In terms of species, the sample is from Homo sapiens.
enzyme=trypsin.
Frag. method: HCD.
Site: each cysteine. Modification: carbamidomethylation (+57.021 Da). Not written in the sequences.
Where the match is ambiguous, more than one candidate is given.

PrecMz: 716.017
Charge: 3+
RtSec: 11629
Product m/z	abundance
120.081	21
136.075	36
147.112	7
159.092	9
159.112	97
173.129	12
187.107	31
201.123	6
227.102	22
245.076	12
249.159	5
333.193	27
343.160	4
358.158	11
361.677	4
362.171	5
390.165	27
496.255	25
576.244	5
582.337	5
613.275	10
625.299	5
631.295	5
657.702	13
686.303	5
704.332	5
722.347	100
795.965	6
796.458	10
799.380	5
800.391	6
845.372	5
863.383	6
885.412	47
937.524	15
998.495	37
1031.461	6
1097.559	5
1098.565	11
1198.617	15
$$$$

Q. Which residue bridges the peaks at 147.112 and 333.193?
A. The interval measures 186.081 and matches tryptophan (W), residue mass 186.079.

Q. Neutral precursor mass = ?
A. Result 2145.029 Da; calc: (m/z − 1.00728) × 3.

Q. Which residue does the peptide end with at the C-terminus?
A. That is lysine (K).

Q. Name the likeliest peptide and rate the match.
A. SVSSVDELMTVLYPEYWK, 0.99

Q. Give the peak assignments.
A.
* 147.112 = y1
* 333.193 = y2
* 496.255 = y3
* 625.299 = y4
* 722.347 = y5
* 361.677 = y5^2+
* 885.412 = y6
* 998.495 = y7
* 1097.559 = y8
* 1198.617 = y9
* 187.107 = b2
* 704.332 = y5-H2O
* 343.160 = b4-H2O
* 686.303 = b7-H2O
* 799.380 = b8-H2O
* 1031.461 = b10-H2O
* 159.112 = a2
* 173.129 = TV-CO internal
* 201.123 = TV internal
* 227.102 = PE internal
* 245.076 = DE internal
* 358.158 = DEL internal
* 390.165 = YPE internal
* 576.244 = PEYW internal
* 136.075 = Y immonium
* 159.092 = W immonium

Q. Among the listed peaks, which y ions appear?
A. y1, y2, y3, y4, y5, y6, y7, y8 and y9.

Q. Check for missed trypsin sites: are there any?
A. None were missed.

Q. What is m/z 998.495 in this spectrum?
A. You are looking at y7 at m/z 998.495, which corresponds to the last 7 residues (LYPEYWK), charge 1+.

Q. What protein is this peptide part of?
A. Vascular endothelial growth factor C (VEGFC, P49767), residues 62 to 79.